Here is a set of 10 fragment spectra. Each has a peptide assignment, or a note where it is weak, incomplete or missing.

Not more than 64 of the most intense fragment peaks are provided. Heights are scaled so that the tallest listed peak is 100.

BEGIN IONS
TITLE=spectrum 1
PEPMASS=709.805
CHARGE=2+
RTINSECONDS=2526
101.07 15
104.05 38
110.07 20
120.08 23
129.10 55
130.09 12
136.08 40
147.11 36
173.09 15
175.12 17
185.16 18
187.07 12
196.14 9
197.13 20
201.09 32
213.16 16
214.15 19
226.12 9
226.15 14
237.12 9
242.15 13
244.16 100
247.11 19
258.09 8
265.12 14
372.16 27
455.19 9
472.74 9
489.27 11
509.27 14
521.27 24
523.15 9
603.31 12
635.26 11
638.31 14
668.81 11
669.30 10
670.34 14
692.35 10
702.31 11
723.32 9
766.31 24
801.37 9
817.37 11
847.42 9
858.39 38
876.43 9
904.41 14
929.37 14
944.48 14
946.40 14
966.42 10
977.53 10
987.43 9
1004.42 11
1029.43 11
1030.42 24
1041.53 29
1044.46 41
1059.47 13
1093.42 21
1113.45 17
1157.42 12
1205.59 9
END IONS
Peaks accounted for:
- y1, 147.11
- y2, 244.16
- y5, 635.26
- y6, 766.31
- y7, 929.37
- y8, 1030.42
- b2, 242.15
- y1-H2O, 129.10
- y1-NH3, 130.09
- y2-H2O, 226.15
- y6-CH4SO, 702.31
- y8-CH4SO, 966.42
- b3-NH3, 372.16
- a1, 101.07
- a2, 214.15
- int(MM(+15.99)ED), 523.15
- Imm-M, 104.05
- Imm-Y, 136.08
Candidate: QLM(+15.99)TYMM(+15.99)EDPK
Certainty: 95%
Share of listed intensity explained: 41%
Order not shown by the fragments: Q1-L2, M7-D9

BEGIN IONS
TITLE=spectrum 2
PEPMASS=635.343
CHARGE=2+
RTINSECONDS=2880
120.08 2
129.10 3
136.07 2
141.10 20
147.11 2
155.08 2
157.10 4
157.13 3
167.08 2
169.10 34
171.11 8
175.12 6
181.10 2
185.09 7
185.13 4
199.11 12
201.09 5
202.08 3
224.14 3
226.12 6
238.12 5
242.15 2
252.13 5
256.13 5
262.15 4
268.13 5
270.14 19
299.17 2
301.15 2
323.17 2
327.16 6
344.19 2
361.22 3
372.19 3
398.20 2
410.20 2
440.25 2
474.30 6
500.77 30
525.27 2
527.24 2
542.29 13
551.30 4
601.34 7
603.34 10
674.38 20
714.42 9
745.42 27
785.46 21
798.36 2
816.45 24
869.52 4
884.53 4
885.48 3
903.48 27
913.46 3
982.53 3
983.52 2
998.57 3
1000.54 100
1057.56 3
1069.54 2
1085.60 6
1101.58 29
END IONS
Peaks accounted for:
- y1, 175.12
- y2, 262.15
- y3, 361.22
- y4, 474.30
- y5, 603.34
- y6, 674.38
- y7, 745.42
- y8, 816.45
- y9, 903.48
- y10, 1000.54
- y10^2, 500.77
- y11, 1101.58
- y11^2, 551.30
- b2, 169.10
- b3, 270.14
- b6, 525.27
- y3-NH3, 344.19
- y9-H2O, 885.48
- y10-H2O, 982.53
- y10-NH3, 983.52
- y11-H2O^2, 542.29
- b3-H2O, 252.13
- a2, 141.10
- a3, 242.15
- int(PS-CO), 157.10
- int(PS-H2O), 167.08
- int(PT-CO), 171.11
- int(PT-H2O), 181.10
- int(PS), 185.09
- int(PT), 199.11
- int(AE), 201.09
- int(PSA-H2O), 238.12
- int(PSA), 256.13
- int(SAAA), 301.15
- int(PSAA), 327.16
- int(PSAAA), 398.20
- int(PSAAAE), 527.24
Candidate: APTPSAAAELVSR
Certainty: 99%
Share of listed intensity explained: 81%
Order not shown by the fragments: A1-P2

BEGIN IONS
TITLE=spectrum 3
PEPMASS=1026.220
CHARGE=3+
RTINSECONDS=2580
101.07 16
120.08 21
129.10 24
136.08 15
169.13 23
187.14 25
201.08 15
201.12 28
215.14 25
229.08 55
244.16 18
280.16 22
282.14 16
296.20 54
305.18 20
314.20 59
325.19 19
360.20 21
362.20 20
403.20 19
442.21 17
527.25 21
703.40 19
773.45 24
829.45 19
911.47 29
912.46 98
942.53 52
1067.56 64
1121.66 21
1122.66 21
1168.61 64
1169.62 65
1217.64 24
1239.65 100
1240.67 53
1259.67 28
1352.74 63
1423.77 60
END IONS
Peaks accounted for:
- y3, 305.18
- y10, 1067.56
- y11, 1168.61
- y12, 1239.65
- y13, 1352.74
- y14, 1423.77
- b2, 201.12
- b3, 314.20
- y1-H2O, 129.10
- y14-H2O^2, 703.40
- b3-H2O, 296.20
- b10-NH3, 911.47
- int(SIMA), 403.20
- Imm-Q, 101.07
- y11 13C, 1169.62
Candidate: ISIMAGAGINAQNVAEIALATGVNELHLSAK
Certainty: 60%

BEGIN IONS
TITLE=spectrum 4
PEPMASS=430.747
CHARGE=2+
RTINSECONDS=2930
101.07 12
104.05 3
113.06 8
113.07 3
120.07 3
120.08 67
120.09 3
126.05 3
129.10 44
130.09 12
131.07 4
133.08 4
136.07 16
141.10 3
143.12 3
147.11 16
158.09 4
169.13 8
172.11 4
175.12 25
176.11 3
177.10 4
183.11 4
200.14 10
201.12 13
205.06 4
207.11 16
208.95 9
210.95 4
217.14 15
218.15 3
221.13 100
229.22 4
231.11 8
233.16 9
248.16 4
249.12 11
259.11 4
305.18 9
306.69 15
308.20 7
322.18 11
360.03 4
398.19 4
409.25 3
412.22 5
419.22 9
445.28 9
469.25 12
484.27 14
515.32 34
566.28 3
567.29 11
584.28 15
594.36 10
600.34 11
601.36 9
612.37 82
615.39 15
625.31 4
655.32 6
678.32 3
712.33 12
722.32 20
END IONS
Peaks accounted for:
- y1, 147.11
- y3, 305.18
- y5, 515.32
- y6, 612.37
- y6^2, 306.69
- b2, 249.12
- y1-H2O, 129.10
- y1-NH3, 130.09
- y4-NH3^2, 201.12
- y6-H2O, 594.36
- b2-H2O, 231.11
- a2, 221.13
- int(PPL), 308.20
- Imm-F, 120.08
Candidate: TFPPLTGK
Certainty: 95%
Share of listed intensity explained: 53%
Order not shown by the fragments: T1-F2, P4-L5, T6-G7

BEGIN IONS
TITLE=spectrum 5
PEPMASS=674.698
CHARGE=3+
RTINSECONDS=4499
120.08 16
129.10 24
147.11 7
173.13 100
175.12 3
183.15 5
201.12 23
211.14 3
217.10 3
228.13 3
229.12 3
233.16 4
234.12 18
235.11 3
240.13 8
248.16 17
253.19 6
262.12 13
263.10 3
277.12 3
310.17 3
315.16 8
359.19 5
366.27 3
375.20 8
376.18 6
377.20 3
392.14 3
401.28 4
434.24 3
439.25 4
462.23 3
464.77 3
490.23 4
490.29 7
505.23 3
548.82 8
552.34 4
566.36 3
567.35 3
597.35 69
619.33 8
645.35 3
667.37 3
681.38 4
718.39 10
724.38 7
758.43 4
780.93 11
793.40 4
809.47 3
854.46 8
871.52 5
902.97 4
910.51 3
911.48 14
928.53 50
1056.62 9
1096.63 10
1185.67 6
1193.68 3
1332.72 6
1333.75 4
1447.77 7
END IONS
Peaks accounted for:
- y1, 147.11
- y2, 248.16
- y3, 377.20
- y4, 490.29
- y5, 619.33
- y6, 718.39
- y8, 928.53
- y8^2, 464.77
- y9, 1056.62
- y10, 1185.67
- y11, 1332.72
- y12, 1447.77
- y12^2, 724.38
- y13^2, 780.93
- y14^2, 854.46
- y15^2, 911.48
- b2, 201.12
- b3, 315.16
- b4, 462.23
- y1-H2O, 129.10
- y3-H2O, 359.19
- y8-H2O, 910.51
- y15-NH3^2, 902.97
- a2, 173.13
- a4, 434.24
- int(PI-CO), 183.15
- int(PI), 211.14
- int(LN), 228.13
- int(LD), 229.12
- int(NF-CO), 234.12
- int(NF), 262.12
- int(FE), 277.12
- int(LNF), 375.20
- int(FLD), 376.18
- int(DFE), 392.14
- int(PIVE), 439.25
- int(NFLD), 490.23
- int(LDFE), 505.23
- int(PIVEL), 552.34
- int(PIVELE), 681.38
- Imm-F, 120.08
Candidate: SLNFLDFEKPIVELETK
Certainty: 99%
Share of listed intensity explained: 73%
Order not shown by the fragments: S1-L2, P10-I11

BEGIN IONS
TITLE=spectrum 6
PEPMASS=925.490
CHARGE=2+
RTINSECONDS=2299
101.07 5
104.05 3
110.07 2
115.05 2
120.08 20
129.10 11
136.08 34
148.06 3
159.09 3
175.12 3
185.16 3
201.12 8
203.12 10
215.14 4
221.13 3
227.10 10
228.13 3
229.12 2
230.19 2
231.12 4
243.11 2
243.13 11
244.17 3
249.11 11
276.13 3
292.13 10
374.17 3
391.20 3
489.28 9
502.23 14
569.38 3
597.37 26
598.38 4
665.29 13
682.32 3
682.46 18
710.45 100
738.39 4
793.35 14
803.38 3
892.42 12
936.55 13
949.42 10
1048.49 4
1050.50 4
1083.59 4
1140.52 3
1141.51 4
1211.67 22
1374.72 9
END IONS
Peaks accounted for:
- y1, 148.06
- y2, 249.11
- y9, 1140.52
- b5, 597.37
- b6, 710.45
- b8, 936.55
- b10, 1211.67
- b11, 1374.72
- a5, 569.38
- a6, 682.46
- int(VT), 201.12
- int(EL-CO), 215.14
- int(PE), 227.10
- int(QV), 228.13
- int(VE), 229.12
- int(EL), 243.13
- int(FQ), 276.13
- int(QY), 292.13
- int(PEF), 374.17
- int(YQV), 391.20
- int(PEFQ), 502.23
- int(PEFQY), 665.29
- int(PEFQYQ), 793.35
- Imm-Q, 101.07
- Imm-F, 120.08
- Imm-Y, 136.08
Candidate: RVELVIPEFQYQVTE
Certainty: 99%
Share of listed intensity explained: 77%
Order not shown by the fragments: R1-V5, P7-E8, F9-Q10, Q12-V13

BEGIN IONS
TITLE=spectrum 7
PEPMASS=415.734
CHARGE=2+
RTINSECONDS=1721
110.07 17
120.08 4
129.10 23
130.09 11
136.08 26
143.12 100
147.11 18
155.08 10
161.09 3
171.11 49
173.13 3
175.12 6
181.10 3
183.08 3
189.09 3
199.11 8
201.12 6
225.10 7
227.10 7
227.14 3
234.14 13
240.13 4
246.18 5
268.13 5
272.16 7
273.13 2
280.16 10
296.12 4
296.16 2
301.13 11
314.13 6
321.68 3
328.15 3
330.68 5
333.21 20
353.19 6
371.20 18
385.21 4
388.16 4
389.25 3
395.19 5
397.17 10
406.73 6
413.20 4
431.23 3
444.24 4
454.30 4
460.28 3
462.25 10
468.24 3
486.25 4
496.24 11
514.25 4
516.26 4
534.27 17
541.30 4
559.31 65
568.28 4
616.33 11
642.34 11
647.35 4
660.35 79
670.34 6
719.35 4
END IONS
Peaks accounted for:
- y1, 147.11
- y2, 246.18
- y3, 333.21
- y4, 462.25
- y5, 559.31
- y5^2, 280.16
- y6, 660.35
- y6^2, 330.68
- b2, 171.11
- b3, 272.16
- y1-H2O, 129.10
- y1-NH3, 130.09
- y4-H2O, 444.24
- y5-H2O, 541.30
- y6-H2O, 642.34
- y6-H2O^2, 321.68
- a2, 143.12
- parent-H2O^2, 406.73
- int(VT-CO), 173.13
- int(TP-H2O), 181.10
- int(TP), 199.11
- int(VT), 201.12
- int(PE), 227.10
- int(PES-H2O), 296.12
- int(PES), 314.13
- int(TPE), 328.15
- int(PESV), 413.20
Candidate: AVTPESVK
Certainty: 99%
Share of listed intensity explained: 65%
Order not shown by the fragments: A1-V2

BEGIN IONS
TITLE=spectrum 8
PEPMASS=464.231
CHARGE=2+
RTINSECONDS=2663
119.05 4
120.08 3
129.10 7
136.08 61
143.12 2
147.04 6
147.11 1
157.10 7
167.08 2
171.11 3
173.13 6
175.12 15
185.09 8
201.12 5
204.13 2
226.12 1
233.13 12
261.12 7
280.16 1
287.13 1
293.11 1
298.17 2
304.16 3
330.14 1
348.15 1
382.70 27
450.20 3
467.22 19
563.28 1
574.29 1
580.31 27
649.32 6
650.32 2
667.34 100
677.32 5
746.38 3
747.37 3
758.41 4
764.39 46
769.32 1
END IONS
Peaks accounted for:
- y1, 175.12
- y2, 304.16
- y3, 467.22
- y4, 580.31
- y5, 667.34
- y6, 764.39
- y6^2, 382.70
- b2, 261.12
- b3, 348.15
- y2-NH3, 287.13
- y3-NH3, 450.20
- y4-NH3, 563.28
- y5-H2O, 649.32
- y6-H2O, 746.38
- y6-NH3, 747.37
- b3-H2O, 330.14
- a2, 233.13
- int(PS-CO), 157.10
- int(PS-H2O), 167.08
- int(SL-CO), 173.13
- int(PS), 185.09
- int(SL), 201.12
- int(PSL-H2O), 280.16
- int(YE), 293.11
- int(PSL), 298.17
- Imm-Y, 136.08
Candidate: YPSLYER
Certainty: 99%
Share of listed intensity explained: 90%
Order not shown by the fragments: none

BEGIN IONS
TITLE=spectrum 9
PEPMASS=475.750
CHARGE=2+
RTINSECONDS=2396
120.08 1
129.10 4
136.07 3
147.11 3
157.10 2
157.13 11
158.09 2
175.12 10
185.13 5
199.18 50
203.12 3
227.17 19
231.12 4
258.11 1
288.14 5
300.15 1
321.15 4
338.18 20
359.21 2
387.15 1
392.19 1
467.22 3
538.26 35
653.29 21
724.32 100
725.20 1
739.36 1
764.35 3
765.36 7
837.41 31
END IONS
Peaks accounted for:
- y1, 175.12
- y2, 338.18
- y3, 467.22
- y4, 538.26
- y5, 653.29
- y6, 724.32
- y7, 837.41
- b2, 227.17
- y1-NH3, 158.09
- y2-NH3, 321.15
- a2, 199.18
- int(LA-CO), 157.13
- int(LA), 185.13
- int(ADA), 258.11
- int(LAD), 300.15
- int(ADAE), 387.15
- Imm-Y, 136.07
Candidate: ILADAEYR
Certainty: 99%
Share of listed intensity explained: 90%
Order not shown by the fragments: none

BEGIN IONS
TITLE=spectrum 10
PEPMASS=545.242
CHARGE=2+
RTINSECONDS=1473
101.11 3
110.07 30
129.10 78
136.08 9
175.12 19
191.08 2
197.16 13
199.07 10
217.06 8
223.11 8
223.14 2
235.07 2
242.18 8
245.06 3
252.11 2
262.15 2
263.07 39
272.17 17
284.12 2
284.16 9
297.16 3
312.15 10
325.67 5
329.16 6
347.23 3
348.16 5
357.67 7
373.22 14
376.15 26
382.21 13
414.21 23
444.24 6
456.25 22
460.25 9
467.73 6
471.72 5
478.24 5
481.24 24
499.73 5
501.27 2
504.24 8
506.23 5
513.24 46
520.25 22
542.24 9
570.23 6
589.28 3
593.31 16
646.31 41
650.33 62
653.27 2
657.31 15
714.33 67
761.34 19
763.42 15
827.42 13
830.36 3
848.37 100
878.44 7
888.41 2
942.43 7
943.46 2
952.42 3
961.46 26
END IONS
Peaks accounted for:
- y1, 175.12
- y2, 272.17
- y3, 373.22
- y4, 520.25
- y5, 657.31
- y5^2, 329.16
- y6, 714.33
- y6^2, 357.67
- y7, 827.42
- y7^2, 414.21
- y8^2, 471.72
- b2, 263.07
- b3, 376.15
- b5, 570.23
- y4-CH4SO, 456.25
- y5-CH4SO, 593.31
- y5-CH4SO^2, 297.16
- y6-CH4SO, 650.33
- y6-CH4SO^2, 325.67
- y7-CH4SO, 763.42
- y7-CH4SO^2, 382.21
- y8-CH4SO, 878.44
- b2-CH4SO, 199.07
- b2-H2O, 245.06
- b3-CH4SO, 312.15
- b5-CH4SO, 506.23
- b6-CH4SO, 653.27
- a2, 235.07
- a3, 348.16
- parent-CH4SO^2, 513.24
- Imm-H, 110.07
Candidate: M(+15.99)DIGHM(+15.99)TPR
Certainty: 99%
Share of listed intensity explained: 55%
Order not shown by the fragments: none

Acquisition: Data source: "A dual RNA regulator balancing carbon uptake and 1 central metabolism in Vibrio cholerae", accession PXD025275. Sampled organism(s): Vibrio cholerae O1 biovar El Tor str. N16961. Anti-FLAG co-immunoprecipitation from mid-log LB cultures; SP3 cleanup, reduction, alkylation, trypsin digestion; nanoLC on Acclaim PepMap C18 (50 cm) coupled to Q Exactive Plus; Proteome Discoverer SequestHT search. Recorded for this sample: material: cell lysate immunoprecipitate; genotype: wild type with SPA-tagged vcdP over-expression plasmid; treatment: anti-FLAG pull-down; medium: LB; time: mid-log phase. Enzymatic digestion was performed using trypsin. Tandem mass spectra were obtained on Q Exactive Plus by means of HCD fragmentation.